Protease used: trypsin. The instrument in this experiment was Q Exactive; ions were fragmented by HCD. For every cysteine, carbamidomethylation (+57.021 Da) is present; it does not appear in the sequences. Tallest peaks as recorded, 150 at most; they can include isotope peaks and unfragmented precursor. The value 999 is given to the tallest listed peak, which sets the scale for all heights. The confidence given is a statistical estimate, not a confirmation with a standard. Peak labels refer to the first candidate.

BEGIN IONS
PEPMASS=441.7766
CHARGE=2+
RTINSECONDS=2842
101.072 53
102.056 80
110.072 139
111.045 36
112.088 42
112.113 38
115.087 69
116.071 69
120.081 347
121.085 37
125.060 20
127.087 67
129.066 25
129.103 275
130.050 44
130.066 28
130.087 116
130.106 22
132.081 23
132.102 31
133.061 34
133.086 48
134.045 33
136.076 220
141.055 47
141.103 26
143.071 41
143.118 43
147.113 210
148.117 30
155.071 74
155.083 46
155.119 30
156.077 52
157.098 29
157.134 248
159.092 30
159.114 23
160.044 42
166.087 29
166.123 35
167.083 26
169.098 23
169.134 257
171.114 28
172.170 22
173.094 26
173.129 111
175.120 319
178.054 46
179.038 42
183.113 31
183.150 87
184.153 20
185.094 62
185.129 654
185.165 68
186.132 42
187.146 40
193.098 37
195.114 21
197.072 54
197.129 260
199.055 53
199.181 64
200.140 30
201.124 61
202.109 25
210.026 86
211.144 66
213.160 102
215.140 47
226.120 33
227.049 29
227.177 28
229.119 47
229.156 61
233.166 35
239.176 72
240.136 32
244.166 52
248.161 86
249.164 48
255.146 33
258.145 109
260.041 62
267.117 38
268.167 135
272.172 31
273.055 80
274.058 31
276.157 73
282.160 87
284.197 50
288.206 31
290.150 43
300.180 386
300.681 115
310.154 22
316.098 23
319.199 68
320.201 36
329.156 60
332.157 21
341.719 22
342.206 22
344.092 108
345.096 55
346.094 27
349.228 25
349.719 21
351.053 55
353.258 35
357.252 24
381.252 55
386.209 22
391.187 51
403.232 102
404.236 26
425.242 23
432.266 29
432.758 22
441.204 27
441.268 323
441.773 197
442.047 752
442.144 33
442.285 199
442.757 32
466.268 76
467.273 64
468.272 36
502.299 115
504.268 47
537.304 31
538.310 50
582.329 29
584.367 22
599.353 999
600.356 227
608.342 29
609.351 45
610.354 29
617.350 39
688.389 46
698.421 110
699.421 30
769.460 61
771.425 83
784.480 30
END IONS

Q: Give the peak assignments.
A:
y(1) +R: 175.120
y(2) +D: 290.150
y(3) +I: 403.232
y(4) +V: 502.299
y(5) +P: 599.353
y(5)^2: 300.180
y(6) +V: 698.421
y(6)^2: 349.719
y(7) +A: 769.460
b(2) +LA: 185.129
b(3) +V: 284.197
b(4) +P: 381.252
y(3)-NH3: 386.209
y(5)-NH3: 582.329
a(2): 157.134
a(4): 353.258
parent^2: 441.773
internal AVP: 268.167
internal PVID: 425.242
imm R-NH3: 112.088
b(2) isotope: 186.132
y(5)^2 isotope: 300.681
y(3) isotope: 404.236
y(5) isotope: 600.356
y(6) isotope: 699.421

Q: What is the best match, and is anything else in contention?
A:
1) LAVPVIDR: 99%